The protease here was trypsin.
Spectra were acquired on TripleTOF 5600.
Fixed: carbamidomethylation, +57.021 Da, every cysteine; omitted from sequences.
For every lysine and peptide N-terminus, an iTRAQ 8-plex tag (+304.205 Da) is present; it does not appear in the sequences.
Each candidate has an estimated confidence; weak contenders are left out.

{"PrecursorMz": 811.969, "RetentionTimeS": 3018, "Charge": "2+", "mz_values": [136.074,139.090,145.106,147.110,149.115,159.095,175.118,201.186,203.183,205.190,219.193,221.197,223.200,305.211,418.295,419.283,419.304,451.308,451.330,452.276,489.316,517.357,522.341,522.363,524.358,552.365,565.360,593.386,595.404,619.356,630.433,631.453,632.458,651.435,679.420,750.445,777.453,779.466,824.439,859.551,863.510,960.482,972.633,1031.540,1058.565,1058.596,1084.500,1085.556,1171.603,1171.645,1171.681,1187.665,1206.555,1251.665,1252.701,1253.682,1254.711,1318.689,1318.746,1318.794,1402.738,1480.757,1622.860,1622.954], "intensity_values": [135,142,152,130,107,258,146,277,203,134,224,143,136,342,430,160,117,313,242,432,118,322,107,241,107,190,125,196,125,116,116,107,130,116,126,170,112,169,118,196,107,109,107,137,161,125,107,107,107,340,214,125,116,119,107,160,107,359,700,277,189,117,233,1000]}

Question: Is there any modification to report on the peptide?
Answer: No modification to report.

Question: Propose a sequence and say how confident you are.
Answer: FLNALNLNMIR, probability 99%

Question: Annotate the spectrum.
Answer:
mz,ion
175.118,y1
1058.565,y9
1171.645,y10
452.276,b1
565.360,b2
679.420,b3
750.445,b4
863.510,b5
1187.665,b8-NH3
1318.689,b9-NH3
305.211,cleaved tag

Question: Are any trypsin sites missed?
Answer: No site was missed.

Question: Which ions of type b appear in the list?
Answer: b1, b2, b3, b4 and b5.

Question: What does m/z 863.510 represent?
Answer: The ion b5 accounts for m/z 863.510: the first 5 residues (FLNAL), charge 1+.